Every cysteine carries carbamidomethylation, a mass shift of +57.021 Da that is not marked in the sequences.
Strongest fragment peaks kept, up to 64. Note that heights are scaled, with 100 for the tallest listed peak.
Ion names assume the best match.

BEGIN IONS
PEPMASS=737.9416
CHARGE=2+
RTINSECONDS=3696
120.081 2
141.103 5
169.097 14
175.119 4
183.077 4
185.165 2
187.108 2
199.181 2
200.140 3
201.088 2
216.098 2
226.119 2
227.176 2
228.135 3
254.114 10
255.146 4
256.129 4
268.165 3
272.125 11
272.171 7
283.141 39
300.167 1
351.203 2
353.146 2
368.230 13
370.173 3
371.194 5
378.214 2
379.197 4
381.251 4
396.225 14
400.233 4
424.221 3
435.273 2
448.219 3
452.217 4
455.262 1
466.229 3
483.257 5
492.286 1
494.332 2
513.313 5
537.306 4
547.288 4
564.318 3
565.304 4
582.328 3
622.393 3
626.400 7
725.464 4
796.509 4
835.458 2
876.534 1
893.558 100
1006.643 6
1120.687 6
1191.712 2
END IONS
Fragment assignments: 175.119 (y1), 272.171 (y2), 400.233 (y3), 513.313 (y4), 626.400 (y5), 725.464 (y6), 796.509 (y7), 893.558 (y8), 1006.643 (y9), 1120.687 (y10), 1191.712 (y11), 187.108 (b2), 582.328 (b6), 255.146 (y2-17), 876.534 (y8-17), 169.097 (b2-18), 452.217 (b5-17), 564.318 (b6-18), 565.304 (b6-17), 199.181 (LL-28 internal), 200.140 (NL-28 internal), 226.119 (QP internal), 227.176 (LL internal), 228.135 (NL internal), 256.129 (SPA internal), 268.165 (PAV internal), 283.141 (PAN internal), 370.173 (SPAN internal), 381.251 (LPAV internal), 396.225 (PANL internal), 494.332 (PAVLL internal), 622.393 (PAVLLQ internal)
Proposed sequence: VSPANLPAVLLQPR
ID confidence: 0.99
Close rivals: nothing close
Modifications: none
Mass error: +1.3 ppm
Order not shown by the fragments: V1-S2

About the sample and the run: Sample from Homo sapiens. Fragmentation by HCD.